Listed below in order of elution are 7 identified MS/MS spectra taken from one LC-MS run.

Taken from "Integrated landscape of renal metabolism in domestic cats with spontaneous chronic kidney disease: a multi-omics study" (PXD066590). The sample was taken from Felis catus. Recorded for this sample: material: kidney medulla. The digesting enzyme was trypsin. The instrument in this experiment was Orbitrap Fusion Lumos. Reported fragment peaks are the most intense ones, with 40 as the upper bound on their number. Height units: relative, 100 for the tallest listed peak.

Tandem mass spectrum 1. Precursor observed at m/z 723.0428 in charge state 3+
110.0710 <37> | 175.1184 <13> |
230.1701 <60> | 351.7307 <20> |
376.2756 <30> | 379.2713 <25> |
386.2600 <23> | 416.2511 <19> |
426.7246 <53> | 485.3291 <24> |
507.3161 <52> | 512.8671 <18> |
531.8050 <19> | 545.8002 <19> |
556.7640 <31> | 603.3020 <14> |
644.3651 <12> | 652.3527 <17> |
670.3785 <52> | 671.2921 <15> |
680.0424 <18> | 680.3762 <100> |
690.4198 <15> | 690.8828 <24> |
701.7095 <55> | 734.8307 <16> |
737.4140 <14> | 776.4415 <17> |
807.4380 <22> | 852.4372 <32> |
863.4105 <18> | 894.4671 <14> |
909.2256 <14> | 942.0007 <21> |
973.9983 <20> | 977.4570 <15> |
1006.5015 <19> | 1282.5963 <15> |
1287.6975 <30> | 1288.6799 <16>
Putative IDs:
  [TMT6plex]-K[TMT6plex]DEVC[Carbamidomethyl]VNPYHYQR selected as M+1 (confidence 0.99)
Intensity explained: 22% | Order not shown by the fragments: K1-D2, V4-C5, P8-Y9, H10-Q12
Peak identities:
mz,ion
175.1184,y1
603.3020,y4
863.4105,y6
977.4570,y7
351.7307,b2^2
416.2511,b3^2
545.8002,b5^2
652.3527,b7^2
110.0710,imm(H)
230.1701,intact tag

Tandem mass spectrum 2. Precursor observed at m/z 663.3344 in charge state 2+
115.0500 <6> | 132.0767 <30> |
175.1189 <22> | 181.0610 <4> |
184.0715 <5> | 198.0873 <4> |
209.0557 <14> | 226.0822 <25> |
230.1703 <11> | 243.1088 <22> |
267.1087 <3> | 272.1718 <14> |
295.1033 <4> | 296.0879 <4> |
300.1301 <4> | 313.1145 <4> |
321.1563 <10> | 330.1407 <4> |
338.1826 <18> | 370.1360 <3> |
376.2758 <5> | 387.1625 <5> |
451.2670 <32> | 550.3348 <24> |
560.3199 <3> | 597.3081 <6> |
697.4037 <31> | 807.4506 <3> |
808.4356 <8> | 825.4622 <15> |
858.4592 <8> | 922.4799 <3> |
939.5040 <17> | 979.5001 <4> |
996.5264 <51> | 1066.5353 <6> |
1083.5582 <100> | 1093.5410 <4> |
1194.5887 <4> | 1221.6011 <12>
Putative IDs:
  NQSGNQFVLYR (confidence 0.99)
Intensity explained: 75% | Order not shown by the fragments: N1-Q2
Peak identities:
mz,ion
175.1189,y1
338.1826,y2
451.2670,y3
550.3348,y4
697.4037,y5
825.4622,y6
939.5040,y7
996.5264,y8
1083.5582,y9
243.1088,b2
330.1407,b3
387.1625,b4
321.1563,y2-NH3
808.4356,y6-NH3
922.4799,y7-NH3
979.5001,y8-NH3
1066.5353,y9-NH3
1194.5887,y10-NH3
597.3081,y10-H2O^2
226.0822,b2-NH3
313.1145,b3-NH3
370.1360,b4-NH3
300.1301,internal-GNQ

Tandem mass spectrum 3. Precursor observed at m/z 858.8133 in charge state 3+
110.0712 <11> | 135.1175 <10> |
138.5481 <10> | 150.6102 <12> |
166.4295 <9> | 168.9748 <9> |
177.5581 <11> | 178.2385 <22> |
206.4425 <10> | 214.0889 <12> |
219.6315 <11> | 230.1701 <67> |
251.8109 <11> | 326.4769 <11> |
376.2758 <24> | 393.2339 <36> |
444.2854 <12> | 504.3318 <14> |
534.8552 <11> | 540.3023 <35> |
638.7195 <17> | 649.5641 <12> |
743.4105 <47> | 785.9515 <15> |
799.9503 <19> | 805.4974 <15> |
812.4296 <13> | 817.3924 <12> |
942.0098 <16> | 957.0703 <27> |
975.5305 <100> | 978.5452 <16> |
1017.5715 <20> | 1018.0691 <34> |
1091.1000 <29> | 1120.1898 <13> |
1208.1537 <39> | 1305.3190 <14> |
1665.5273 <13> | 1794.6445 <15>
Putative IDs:
  [TMT6plex]-YFPQYAEK[TMT6plex]IPGESTQK[TMT6plex] selected as M+1 (confidence 0.90)
Intensity explained: 51% | Order not shown by the fragments: P3-K8, P10-T14
Peak identities:
mz,ion
376.2758,y1
504.3318,y2
975.5305,y7
1017.5715,y14^2
1091.1000,y15^2
393.2339,b1
540.3023,b2
743.4105,b8^2
799.9503,b9^2
230.1701,intact tag
1018.0691,y14^2 13C

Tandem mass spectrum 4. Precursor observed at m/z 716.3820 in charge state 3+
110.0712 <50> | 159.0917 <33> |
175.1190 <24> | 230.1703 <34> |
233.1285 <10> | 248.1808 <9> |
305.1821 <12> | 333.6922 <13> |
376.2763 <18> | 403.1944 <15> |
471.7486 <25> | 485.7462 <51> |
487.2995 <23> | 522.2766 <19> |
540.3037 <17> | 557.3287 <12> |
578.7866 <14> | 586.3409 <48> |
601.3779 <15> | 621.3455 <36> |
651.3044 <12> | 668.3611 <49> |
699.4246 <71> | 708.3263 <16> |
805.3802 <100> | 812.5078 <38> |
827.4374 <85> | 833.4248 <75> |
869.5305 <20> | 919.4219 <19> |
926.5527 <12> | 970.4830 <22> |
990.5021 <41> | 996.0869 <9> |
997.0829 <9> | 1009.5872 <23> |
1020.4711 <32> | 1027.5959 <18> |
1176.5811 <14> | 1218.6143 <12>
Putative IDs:
  [TMT6plex]-NLELLGGTVTNPGGSGTSSR selected as M+1 (confidence 0.99)
Intensity explained: 42% | Order not shown by the fragments: N1-E3, G14-S19
Peak identities:
mz,ion
175.1190,y1
651.3044,y7
708.3263,y8
805.3802,y9
403.1944,y9^2
919.4219,y10
1020.4711,y11
586.3409,b3
699.4246,b4
812.5078,b5
869.5305,b6
926.5527,b7
1027.5959,b8
1009.5872,b8-H2O
230.1703,intact tag

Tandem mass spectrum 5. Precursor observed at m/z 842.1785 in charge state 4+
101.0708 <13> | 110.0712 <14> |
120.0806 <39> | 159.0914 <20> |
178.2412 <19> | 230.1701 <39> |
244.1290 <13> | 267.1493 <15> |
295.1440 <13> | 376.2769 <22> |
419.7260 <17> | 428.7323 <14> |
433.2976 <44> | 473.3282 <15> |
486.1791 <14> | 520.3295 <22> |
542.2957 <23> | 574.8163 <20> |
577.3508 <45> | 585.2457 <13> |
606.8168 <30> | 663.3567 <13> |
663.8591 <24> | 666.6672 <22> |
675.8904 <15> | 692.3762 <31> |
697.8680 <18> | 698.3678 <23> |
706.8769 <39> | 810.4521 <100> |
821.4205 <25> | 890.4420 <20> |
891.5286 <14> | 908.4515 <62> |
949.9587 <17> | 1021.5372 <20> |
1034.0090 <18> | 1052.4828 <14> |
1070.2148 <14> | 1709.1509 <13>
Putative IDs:
  [TMT6plex]-IM[Oxidation]HQTVQELSPNC[Carbamidomethyl]NVSFLLSEDGSGK[TMT6plex] selected as M+1 (confidence 0.95)
Intensity explained: 66% | Order not shown by the fragments: I1-T5, V6-Q7, P11-L18
Peak identities:
mz,ion
376.2769,y1
433.2976,y2
520.3295,y3
577.3508,y4
692.3762,y5
821.4205,y6
908.4515,y7
1021.5372,y8
428.7323,b5^2
542.2957,b7^2
606.8168,b8^2
663.3567,b9^2
706.8769,b10^2
890.4420,y7-H2O
419.7260,b5-H2O^2
891.5286,b6-CH4SO
697.8680,b10-H2O^2
698.3678,b10-NH3^2
486.1791,internal-PNC[Carbamidomethyl]N
585.2457,internal-PNC[Carbamidomethyl]NV
101.0708,imm(Q)
110.0712,imm(H)
120.0806,imm(F)
230.1701,intact tag
663.8591,b9^2 13C

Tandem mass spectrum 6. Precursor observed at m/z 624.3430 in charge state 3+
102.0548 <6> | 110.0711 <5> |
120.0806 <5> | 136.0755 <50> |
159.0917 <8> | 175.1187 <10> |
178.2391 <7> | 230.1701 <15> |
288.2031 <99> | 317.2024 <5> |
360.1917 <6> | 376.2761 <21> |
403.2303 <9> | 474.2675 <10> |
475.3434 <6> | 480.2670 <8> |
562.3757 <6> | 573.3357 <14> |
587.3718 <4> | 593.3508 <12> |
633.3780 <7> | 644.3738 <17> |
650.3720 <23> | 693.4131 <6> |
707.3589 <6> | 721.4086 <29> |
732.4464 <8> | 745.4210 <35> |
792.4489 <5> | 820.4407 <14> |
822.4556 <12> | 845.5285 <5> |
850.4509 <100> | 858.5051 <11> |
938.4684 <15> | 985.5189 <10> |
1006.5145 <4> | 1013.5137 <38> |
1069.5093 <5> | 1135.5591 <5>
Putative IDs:
  [TMT6plex]-SYLGAEYITAVAN[Deamidated]LR (confidence 0.99)
Intensity explained: 78% | Order not shown by the fragments: none
Peak identities:
mz,ion
175.1187,y1
288.2031,y2
403.2303,y3
474.2675,y4
573.3357,y5
644.3738,y6
745.4210,y7
858.5051,y8
317.2024,b1
480.2670,b2
593.3508,b3
650.3720,b4
721.4086,b5
850.4509,b6
1013.5137,b7
693.4131,a5
822.4556,a6
985.5189,a7
102.0548,imm(E)
136.0755,imm(Y)
230.1701,intact tag

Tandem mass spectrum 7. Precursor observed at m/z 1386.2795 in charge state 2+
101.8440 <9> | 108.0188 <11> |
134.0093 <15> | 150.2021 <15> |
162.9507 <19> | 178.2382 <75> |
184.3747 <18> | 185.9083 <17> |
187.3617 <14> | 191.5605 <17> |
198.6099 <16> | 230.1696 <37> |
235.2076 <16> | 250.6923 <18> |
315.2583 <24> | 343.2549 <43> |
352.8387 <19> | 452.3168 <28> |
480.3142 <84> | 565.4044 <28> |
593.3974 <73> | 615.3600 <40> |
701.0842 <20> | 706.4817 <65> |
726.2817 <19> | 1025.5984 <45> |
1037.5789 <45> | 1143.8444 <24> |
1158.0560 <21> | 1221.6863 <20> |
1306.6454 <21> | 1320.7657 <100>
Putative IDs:
  [TMT6plex]-LHLLGFDVNPN[Deamidated]GLLPPVEFPVPR selected as M+1 (confidence 0.85)
Intensity explained: 62% | Order not shown by the fragments: G5-D7, V8-N11, G12-L14, P15-E18, F19-R23
Peak identities:
mz,ion
615.3600,y5
1037.5789,y9
1320.7657,y12
343.2549,b1
480.3142,b2
593.3974,b3
706.4817,b4
1025.5984,b7
1221.6863,b9-NH3
315.2583,a1
452.3168,a2
565.4044,a3
230.1696,intact tag